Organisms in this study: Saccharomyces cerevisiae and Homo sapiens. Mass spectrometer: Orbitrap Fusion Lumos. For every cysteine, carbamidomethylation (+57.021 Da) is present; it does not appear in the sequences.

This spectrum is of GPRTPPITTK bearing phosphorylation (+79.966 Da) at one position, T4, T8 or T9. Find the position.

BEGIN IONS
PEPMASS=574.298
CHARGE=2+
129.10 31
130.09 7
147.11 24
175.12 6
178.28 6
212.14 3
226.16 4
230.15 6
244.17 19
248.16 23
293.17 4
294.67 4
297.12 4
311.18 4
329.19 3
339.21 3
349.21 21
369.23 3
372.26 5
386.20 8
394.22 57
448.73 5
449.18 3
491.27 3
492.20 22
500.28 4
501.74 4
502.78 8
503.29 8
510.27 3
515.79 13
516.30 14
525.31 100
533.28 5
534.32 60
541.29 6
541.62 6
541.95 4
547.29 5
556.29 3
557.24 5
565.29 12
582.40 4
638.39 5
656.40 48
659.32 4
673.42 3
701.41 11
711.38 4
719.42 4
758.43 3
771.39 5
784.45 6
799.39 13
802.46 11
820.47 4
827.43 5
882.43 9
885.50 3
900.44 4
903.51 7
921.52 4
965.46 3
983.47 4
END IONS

There is a fit between y3 at 349.21, b4 at 492.20 and y6 at 656.40 and T4, and none between y3 at 349.21, b4 at 492.20 and y6 at 656.40 and T8. y2 at 248.16, b4 at 492.20 and y6 at 656.40: consistent with T4, not with T9. The site is T4, and the peptide is written GPRT(+79.97)PPITTK.

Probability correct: 0.99
Ions assigned: y1 147.11, y2 248.16, y3 349.21, y6 656.40, b3 311.18, b4 492.20, b7 799.39, b8 900.44, y1-18 129.10, y1-17 130.09, y2-18 230.15, y6-18 638.39, b3-18 293.17, b4-98 394.22, b5-98 491.27, b6-98^2+ 294.67, b7-98 701.41, b8-98 802.46, b8-18 882.43, b9-98 903.51, b9-18 983.47, a7 771.39, prec-98^2+ 525.31, prec-18^2+ 565.29